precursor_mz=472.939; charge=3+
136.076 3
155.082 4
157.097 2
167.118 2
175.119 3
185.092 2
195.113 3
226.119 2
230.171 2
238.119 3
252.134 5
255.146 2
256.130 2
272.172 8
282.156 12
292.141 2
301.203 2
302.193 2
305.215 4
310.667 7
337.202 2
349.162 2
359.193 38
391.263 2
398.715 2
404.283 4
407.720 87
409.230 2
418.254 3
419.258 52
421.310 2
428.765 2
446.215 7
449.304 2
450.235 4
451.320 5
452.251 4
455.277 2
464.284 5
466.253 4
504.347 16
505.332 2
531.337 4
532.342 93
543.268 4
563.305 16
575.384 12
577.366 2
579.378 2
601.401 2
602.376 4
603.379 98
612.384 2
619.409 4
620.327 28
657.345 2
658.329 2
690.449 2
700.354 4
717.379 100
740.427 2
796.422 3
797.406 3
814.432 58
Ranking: {"[+304.2071]-NLAPPGPGHPR": "99%"}
Mods: a TMTpro tag on the N-terminus | Elemental formula: C57[13C]7H102N18[15N]2O16 | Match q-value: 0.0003 | Protein match: DENN domain-containing protein 4B (Dennd4b, Q3U1Y4) | Observed mass: 1415.795 Da | Order taken from the database: none
Peak assignments: 155.082 is int. PG, 167.118 is int. PP-CO, 175.119 is y1, 195.113 is int. PP, 252.134 is int. PPG, 255.146 is y2-NH3, 272.172 is y2, 282.156 is y5^2, 292.141 is int. PGH, 305.215 is whole tag, 310.667 is y6^2, 349.162 is int. GPGH, 359.193 is y7^2, 391.263 is a1, 407.720 is y8^2, 409.230 is y3, 419.258 is b1, 446.215 is int. PGPGH, 466.253 is y4, 504.347 is a2, 532.342 is b2, 543.268 is int. PPGPGH, 563.305 is y5, 575.384 is a3, 603.379 is b3, 620.327 is y6, 700.354 is y7-NH3, 717.379 is y7, 797.406 is y8-NH3, 814.432 is y8

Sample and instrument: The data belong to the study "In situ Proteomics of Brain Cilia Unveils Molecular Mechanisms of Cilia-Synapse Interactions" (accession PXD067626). Species of origin: Mus musculus. Conditions of this sample: extract: streptavidin-enriched biotinylated proteins; fraction: fraction 7. Proteolysis was carried out with trypsin. Tandem mass spectra were obtained by HCD.